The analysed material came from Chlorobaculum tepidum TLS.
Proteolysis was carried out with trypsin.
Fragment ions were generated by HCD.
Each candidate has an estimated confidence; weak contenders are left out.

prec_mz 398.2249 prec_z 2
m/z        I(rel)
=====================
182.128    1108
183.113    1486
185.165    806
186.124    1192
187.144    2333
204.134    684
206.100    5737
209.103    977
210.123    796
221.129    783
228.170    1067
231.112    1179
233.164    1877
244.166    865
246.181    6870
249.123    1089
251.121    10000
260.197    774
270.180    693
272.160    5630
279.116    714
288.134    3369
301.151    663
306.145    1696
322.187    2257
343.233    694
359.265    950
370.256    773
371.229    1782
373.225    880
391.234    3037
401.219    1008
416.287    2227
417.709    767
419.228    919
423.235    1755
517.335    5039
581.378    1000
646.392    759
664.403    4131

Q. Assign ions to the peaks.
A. 246.181 (y2 +VK), 359.265 (y3 +I), 416.287 (y4 +G), 517.335 (y5 +T), 664.403 (y6 +F), 279.116 (b2 +MF), 228.170 (y2-H2O), 646.392 (y6-H2O), 251.121 (a2), 270.180 (int. GIV), 272.160 (int. TGI), 288.134 (int. FTG-H2O), 306.145 (int. FTG), 371.229 (int. TGIV), 419.228 (int. FTGI)

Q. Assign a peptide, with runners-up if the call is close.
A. MFTGIVK (almost certain)

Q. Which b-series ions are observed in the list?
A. b2.

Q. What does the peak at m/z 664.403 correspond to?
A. m/z 664.403 represents y6, namely the last 6 residues (FTGIVK), charge 1+.

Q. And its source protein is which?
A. Riboflavin synthase (ribE, Q8KED3), residues 1 to 7.

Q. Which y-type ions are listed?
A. y2, y3, y4, y5 and y6.